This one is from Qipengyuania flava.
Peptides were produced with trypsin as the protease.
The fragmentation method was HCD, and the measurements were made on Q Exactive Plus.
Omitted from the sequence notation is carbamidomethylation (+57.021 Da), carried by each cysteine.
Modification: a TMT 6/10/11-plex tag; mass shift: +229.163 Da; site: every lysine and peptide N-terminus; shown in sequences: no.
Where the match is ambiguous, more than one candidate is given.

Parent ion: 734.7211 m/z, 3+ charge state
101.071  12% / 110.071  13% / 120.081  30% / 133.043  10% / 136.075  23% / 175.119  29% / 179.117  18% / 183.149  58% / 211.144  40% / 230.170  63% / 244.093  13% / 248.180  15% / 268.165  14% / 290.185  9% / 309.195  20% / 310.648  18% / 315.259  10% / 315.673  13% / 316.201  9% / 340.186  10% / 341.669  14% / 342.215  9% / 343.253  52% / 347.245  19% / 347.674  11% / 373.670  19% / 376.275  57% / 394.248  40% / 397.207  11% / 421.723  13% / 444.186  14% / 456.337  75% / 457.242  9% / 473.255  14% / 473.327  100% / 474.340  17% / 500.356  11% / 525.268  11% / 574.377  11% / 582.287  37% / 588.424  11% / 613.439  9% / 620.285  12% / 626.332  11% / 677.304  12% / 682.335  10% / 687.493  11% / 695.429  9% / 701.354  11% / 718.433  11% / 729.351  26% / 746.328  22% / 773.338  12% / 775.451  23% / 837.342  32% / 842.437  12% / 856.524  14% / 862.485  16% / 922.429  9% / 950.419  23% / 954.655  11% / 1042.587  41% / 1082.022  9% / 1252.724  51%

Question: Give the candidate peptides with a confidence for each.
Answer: ADGM[Oxidation]GCLPLGENEIVLIR
Conf.: firm

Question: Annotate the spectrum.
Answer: y1 (175.119), y4 (500.356), y5 (613.439), y7 (856.524), y9 (1042.587), y11 (1252.724), b3 (473.255), b4 (620.285), b6 (837.342), b7 (950.419), b6-CH4SO (773.338), a7 (922.429), Imm-C(cam) (133.043), tag ion (230.170)

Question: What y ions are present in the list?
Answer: y1, y4, y5, y7, y9 and y11.

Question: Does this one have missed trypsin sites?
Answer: No.

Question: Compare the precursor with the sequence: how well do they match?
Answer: Taking 734.7202 as the calculated m/z, the error equals +1.2 ppm.